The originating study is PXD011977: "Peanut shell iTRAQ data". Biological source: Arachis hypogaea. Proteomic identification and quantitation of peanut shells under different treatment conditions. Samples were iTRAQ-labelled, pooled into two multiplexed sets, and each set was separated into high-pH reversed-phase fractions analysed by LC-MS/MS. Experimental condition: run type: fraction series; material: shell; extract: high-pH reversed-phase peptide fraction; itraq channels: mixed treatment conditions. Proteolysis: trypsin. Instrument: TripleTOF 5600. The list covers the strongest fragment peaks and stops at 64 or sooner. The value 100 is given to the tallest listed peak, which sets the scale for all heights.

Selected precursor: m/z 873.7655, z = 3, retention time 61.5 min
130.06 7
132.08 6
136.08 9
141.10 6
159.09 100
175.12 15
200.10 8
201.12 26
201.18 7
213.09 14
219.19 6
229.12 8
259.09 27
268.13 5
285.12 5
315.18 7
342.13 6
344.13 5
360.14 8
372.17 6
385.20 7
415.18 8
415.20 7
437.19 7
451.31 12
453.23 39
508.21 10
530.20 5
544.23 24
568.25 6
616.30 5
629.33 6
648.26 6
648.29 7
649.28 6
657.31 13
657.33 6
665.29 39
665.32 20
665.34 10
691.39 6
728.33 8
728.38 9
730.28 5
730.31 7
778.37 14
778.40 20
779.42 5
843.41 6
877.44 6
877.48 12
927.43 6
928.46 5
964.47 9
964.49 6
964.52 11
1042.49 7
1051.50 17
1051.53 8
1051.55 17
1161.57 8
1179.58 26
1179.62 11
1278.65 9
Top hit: DIWPSTEEIAQAVQSSVLPDMFR
Posterior probability: 0.90
Modifications: none | Elemental formula: C116H179N29O38S | Mass error: +2.3 ppm | Matched intensity: 43% | Cleavages seen: 10 of 22
Fragment matches: 159.09 -> imm. W, 175.12 -> y1+, 201.12 -> a2+, 229.12 -> b2+, 342.13 -> internal TEE-H2O, 344.13 -> internal PDM, 360.14 -> internal TEE, 372.17 -> internal EEI, 415.18 -> internal PSTE, 415.20 -> b3+, 453.23 -> y3+, 568.25 -> y4+, 648.29 -> y5-NH3+, 657.31 -> internal PSTEEI, 778.40 -> y6+, 964.49 -> y8+, 1051.53 -> y9+, 1161.57 -> y10-H2O+, 1179.58 -> y10+, 1278.65 -> y11+